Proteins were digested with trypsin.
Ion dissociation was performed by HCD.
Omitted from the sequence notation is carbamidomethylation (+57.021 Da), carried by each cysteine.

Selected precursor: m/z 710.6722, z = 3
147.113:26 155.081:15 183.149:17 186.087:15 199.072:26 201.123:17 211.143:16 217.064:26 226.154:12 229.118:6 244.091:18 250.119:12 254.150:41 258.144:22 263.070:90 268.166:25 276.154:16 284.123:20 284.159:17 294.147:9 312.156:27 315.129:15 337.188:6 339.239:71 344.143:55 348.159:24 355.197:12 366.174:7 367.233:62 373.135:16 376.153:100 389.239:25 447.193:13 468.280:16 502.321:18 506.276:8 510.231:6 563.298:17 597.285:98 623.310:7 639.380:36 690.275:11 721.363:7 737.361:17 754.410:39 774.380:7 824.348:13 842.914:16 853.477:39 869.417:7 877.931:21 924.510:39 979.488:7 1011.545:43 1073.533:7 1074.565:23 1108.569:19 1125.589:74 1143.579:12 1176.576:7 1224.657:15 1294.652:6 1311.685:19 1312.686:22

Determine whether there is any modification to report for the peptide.
Yes. To report: oxidation on M1.

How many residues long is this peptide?
Peptide length = 19 residues.

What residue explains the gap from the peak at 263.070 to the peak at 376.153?
The distance between the peaks is 113.083, which fits the residue mass of leucine or isoleucine (L/I), 113.084.

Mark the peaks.
y1+ = 147.113 | y2+ = 276.154 | y3+ = 389.239 | y4+ = 502.321 | y5+ = 639.380 | y6+ = 754.410 | y7+ = 853.477 | y8+ = 924.510 | y9+ = 1011.545 | y9++ = 506.276 | y10+ = 1125.589 | y10++ = 563.298 | y11+ = 1224.657 | y12+ = 1311.685 | y16++ = 877.931 | b2+ = 263.070 | b3+ = 376.153 | b4+ = 447.193 | b6+ = 690.275 | y2-H2O+ = 258.144 | y10-NH3+ = 1108.569 | y12-NH3+ = 1294.652 | y16-NH3++ = 869.417 | b2-CH4SO+ = 199.072 | b3-CH4SO+ = 312.156 | a3+ = 348.159 | int(AN) = 186.087 | int(DI-CO) = 201.123 | int(DI) = 229.118 | int(NE) = 244.091 | int(ANE) = 315.129 | int(DHI) = 366.174 | int(NEE) = 373.135 | y12+ M+1 = 1312.686

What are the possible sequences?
{"M(ox)DIANEESVNSAVDHILEK": 0.99}